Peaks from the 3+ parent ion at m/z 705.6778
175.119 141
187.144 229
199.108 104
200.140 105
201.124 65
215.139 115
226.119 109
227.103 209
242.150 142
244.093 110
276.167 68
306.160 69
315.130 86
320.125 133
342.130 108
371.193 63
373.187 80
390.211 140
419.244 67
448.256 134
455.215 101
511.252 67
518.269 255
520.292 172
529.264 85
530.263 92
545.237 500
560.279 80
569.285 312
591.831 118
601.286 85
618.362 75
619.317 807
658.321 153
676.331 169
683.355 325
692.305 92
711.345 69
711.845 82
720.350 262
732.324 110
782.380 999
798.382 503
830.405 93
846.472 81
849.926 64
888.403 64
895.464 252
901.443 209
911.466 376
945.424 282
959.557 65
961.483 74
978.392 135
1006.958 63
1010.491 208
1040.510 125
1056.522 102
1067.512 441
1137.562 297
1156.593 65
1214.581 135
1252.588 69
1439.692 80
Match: TLQDAFPGAFGDLYTQNTR (0.99)
Share of listed intensity explained: 56% | Bond coverage: 14 of 18 | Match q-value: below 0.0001 | Neutral mass: 2114.012 Da | Order not fixed by the main ion series: T1-L2, Q3-A5, P7-G8
Peak identities: 175.12: y1, 276.17: y2, 390.21: y3, 518.27: y4, 619.32: y5, 782.38: y6, 895.46: y7, 1010.49: y8, 1067.51: y9, 1214.58: y10, 1439.69: y13, 720.35: y13++, 215.14: b2, 529.26: b5, 676.33: b6, 830.41: b8, 901.44: b9, 373.19: y3-NH3, 711.35: y13-H2O++, 511.25: b5-H2O, 658.32: b6-H2O, 187.14: a2, 226.12: internal PGA, 242.15: internal LQ, 244.09: internal QD, 315.13: internal QDA, 320.13: internal FGD, 545.24: internal PGAFGD, 711.85: y13-H2O++ 13C

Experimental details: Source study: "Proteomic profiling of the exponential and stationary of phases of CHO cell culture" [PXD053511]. The sample material stems from Cricetulus griseus. Sample details: strain: CHO-K1GS (non-antibody producing); material: cell pellet; medium: CD FortiCHO with 4 mM L-glutamine; treatment: cycloheximide before harvest; dose: 100 µg/ml for 5 min; time: 96 h (exponential phase). The protease here was trypsin. Instrument used: Orbitrap Eclipse. Fragmentation used: HCD.